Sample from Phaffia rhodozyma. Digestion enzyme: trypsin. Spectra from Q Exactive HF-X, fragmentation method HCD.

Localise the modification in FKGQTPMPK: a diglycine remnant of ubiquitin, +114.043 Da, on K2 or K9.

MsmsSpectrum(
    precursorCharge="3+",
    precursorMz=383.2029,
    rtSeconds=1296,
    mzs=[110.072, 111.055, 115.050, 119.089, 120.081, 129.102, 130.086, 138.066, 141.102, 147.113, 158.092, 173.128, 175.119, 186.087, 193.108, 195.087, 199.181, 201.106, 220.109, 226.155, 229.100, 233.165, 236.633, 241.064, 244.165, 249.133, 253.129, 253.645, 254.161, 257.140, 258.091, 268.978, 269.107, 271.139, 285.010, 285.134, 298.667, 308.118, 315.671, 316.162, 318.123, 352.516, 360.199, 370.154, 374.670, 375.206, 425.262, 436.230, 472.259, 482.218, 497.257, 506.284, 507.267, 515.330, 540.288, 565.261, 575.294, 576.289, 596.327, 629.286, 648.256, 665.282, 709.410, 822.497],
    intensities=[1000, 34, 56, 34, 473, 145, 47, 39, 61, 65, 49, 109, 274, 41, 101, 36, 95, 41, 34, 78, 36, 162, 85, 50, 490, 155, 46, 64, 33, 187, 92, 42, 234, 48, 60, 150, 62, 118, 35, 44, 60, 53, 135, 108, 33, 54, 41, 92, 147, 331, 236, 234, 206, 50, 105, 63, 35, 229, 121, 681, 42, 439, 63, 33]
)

Evidence: y4++ at 236.633, y2+ at 244.165 and y4+ at 472.259. Fits K2. Does not fit K9. FK[+114.0429]GQTPMPK, modified at K2.

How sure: very strong
Ions assigned: 147.113 y1+; 244.165 y2+; 375.206 y3+; 472.259 y4+; 236.633 y4++; 575.294 b4+; 129.102 y1-H2O+; 130.086 y1-NH3+; 226.155 y2-H2O+; 120.081 immonium F